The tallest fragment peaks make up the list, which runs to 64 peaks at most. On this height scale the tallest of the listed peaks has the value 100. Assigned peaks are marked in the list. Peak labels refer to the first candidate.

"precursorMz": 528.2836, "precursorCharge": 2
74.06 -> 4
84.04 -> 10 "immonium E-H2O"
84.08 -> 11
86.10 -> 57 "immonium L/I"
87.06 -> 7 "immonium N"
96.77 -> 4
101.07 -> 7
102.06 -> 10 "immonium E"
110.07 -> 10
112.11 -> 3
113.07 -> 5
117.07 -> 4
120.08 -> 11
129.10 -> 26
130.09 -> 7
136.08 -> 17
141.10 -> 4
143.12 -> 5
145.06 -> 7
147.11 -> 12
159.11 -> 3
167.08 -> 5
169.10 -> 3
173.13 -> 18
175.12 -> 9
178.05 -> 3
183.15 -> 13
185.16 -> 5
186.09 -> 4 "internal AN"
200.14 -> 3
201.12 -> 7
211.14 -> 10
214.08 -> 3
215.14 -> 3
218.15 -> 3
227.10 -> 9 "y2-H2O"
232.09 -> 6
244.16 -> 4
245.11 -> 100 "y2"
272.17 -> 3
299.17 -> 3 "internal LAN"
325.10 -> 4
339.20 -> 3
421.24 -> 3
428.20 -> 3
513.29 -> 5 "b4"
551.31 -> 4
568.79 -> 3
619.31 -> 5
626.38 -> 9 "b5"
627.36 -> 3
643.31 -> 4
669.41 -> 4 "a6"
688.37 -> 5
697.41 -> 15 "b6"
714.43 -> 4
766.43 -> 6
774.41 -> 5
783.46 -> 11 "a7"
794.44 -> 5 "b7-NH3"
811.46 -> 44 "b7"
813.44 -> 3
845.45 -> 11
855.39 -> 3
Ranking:
* RWVALANPE	very likely, 95%
Modifications: none
Elemental formula: C48H74N14O13
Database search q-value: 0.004
Neutral mass: 1054.553 Da

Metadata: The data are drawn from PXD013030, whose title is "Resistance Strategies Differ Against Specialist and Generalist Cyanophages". Recorded for this sample: organism: Synechococcus; treatment: cyanophage infection. Protease for the digest: trypsin. MS2 spectra: HCD, acquired on Q Exactive.